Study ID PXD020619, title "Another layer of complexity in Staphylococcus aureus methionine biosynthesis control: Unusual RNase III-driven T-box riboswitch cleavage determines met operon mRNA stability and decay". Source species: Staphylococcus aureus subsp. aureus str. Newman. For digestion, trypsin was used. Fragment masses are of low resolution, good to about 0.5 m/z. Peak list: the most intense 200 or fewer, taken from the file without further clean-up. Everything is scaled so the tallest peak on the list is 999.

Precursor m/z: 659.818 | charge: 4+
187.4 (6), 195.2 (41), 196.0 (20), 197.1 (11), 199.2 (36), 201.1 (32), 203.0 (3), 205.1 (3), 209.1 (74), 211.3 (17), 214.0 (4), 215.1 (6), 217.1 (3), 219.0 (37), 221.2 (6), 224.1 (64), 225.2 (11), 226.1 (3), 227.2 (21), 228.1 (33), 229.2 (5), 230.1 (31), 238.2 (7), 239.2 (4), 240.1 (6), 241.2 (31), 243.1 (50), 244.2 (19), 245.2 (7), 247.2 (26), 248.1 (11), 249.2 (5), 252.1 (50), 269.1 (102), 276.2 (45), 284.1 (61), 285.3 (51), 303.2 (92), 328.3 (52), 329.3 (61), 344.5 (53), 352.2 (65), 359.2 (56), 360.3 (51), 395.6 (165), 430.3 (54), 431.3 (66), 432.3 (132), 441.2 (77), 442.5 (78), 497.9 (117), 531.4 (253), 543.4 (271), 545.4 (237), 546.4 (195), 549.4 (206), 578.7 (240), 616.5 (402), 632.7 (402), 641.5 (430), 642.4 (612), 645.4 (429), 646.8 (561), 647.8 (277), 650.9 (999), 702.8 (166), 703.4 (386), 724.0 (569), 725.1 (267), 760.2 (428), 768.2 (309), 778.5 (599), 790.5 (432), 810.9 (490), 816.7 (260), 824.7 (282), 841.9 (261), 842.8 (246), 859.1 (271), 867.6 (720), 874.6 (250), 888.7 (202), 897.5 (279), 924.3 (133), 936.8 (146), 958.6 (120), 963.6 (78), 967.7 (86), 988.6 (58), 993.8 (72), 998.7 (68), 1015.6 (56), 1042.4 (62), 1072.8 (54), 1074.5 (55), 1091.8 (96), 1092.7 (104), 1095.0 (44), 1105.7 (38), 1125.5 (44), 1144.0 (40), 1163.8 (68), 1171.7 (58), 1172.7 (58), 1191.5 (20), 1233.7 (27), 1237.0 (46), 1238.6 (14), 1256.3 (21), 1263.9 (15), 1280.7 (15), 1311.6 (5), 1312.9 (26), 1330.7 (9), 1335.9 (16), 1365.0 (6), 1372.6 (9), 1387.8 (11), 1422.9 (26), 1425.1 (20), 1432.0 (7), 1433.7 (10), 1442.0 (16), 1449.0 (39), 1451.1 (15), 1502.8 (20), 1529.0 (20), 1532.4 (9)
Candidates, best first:
1. NNGGGHLNHSLFWE[Carbamidomethyl]LLSPNSEEK: 50%
2. NNGGGHLNH[Carbamidomethyl]SLFWELLSPNSEEK: 15%
Precursor neutral mass: 2635.243 Da
Ions assigned under the best match: b15++ at 867.6; b14++ at 810.9; y7+ at 790.5; b17+++ at 645.4; y6+ at 703.4; y12++ at 768.2; y13++ or b22-H2O+++ at 824.7; b15+++ at 578.7; y7++ at 395.6; y15++ at 936.8; b16++ at 924.3; b17-H2O++ at 958.6; b3-NH3+ or b6++ at 269.1; b17++ at 967.7; y6++ at 352.2; b10+ at 988.6; y2+ at 276.2; a2+ at 201.1